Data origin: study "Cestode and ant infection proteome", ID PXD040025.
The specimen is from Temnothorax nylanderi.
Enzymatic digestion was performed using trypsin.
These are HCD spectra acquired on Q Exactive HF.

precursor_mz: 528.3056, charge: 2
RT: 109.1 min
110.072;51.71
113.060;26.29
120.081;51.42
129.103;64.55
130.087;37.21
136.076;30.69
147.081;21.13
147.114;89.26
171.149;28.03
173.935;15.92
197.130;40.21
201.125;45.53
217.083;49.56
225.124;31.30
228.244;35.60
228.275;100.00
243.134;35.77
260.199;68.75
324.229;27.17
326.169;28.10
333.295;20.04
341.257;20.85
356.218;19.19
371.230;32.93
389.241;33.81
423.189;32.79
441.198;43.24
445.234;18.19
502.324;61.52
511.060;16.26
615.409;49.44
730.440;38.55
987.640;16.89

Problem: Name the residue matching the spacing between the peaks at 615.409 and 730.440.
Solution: Observed difference: 115.031. Matching residue: aspartate (D). Residue mass: 115.027.

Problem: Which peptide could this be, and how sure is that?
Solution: [Gln->pyro-Glu]-QLTDIIELK [high, 99%]

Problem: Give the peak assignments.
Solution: 147.11: y1, 260.20: y2, 129.10: y1-H2O, 502.32: y4, 217.08: internal TD, 615.41: y5, 441.20: b4, 197.13: a2, 730.44: y6, 130.09: y1-NH3, 243.13: internal IE, 389.24: y3, 371.23: y3-H2O, 423.19: b4-H2O, 225.12: b2, 326.17: b3, 356.22: internal IIE

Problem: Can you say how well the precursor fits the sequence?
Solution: The calculated m/z equals 528.3028; accordingly, the error equals +5.3 ppm.

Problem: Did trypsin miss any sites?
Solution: No.

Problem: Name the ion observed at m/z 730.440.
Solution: At m/z 730.440: y6, corresponding to the last 6 residues (DIIELK), charge 1+.

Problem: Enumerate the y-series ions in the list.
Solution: y1, y2, y3, y4, y5 and y6.